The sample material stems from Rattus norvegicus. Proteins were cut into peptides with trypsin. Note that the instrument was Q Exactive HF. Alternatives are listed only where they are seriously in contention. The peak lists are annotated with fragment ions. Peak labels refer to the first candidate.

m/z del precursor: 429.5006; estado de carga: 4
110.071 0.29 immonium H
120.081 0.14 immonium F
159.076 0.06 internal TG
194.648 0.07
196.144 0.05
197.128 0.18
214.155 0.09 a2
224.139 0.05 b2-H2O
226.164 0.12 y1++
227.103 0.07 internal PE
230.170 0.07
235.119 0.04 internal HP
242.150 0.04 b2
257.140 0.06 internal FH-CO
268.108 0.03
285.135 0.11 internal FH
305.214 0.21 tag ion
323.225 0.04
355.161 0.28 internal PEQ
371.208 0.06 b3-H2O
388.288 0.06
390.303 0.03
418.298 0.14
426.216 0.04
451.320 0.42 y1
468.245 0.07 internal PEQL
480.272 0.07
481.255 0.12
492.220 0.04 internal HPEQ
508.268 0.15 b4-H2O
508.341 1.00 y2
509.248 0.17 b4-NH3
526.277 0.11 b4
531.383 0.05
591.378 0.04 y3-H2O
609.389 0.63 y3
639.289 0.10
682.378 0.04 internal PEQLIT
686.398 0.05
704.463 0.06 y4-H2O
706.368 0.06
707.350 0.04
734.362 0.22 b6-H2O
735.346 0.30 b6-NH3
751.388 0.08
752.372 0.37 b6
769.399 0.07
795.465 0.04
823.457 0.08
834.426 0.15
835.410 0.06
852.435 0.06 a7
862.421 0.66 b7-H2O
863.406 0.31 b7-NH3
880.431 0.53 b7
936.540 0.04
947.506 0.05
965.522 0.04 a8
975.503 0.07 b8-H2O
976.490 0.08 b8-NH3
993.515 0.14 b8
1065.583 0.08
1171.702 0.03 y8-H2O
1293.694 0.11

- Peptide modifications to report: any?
  Yes, a TMTpro tag on K12.

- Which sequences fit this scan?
  - QLFHPEQLITGK[TMTpro], 0.99

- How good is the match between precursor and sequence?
  Calc. m/z 429.5007, error -0.3 ppm.